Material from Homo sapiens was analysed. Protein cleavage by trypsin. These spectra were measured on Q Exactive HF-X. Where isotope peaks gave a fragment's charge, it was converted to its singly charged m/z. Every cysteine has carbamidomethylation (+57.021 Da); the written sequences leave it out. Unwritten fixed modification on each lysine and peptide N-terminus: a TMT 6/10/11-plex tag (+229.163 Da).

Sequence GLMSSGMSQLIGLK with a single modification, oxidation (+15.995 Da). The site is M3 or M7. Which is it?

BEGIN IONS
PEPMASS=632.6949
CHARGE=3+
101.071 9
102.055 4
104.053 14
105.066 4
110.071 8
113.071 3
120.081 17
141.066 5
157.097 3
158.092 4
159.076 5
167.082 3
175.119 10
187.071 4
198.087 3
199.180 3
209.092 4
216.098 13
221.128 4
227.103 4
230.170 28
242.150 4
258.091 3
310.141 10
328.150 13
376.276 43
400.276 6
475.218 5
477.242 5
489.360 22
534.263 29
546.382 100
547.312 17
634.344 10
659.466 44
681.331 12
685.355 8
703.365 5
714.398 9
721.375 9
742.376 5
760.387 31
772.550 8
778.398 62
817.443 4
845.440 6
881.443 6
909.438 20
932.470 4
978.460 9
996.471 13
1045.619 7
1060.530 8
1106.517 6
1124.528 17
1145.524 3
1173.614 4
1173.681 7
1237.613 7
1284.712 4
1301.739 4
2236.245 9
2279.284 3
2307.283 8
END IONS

Modification site M3, peptide GLM[Oxidation]SSGMSQLIGLK. b3 at 547.312, b4 at 634.344 and b6 at 778.398 can be matched with the modification on M3, but not with it on M7.

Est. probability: 99%
Fragment assignments:
- 101.07: imm(Q)
- 104.05: imm(M)
- 198.09: internal SQ-H2O
- 216.10: internal SQ
- 230.17: whole tag
- 242.15: internal QL
- 376.28: y1
- 400.28: b2
- 489.36: y2
- 546.38: y3
- 547.31: b3
- 634.34: b4
- 659.47: y4
- 703.37: b5-H2O
- 714.40: b6-CH4SO
- 721.38: b5
- 760.39: b6-H2O
- 772.55: y5
- 778.40: b6
- 845.44: b7-CH4SO
- 881.44: a7
- 909.44: b7
- 932.47: b8-CH4SO
- 978.46: b8-H2O
- 996.47: b8
- 1060.53: b9-CH4SO
- 1106.52: b9-H2O
- 1124.53: b9
- 1173.61: b10-CH4SO
- 1237.61: b10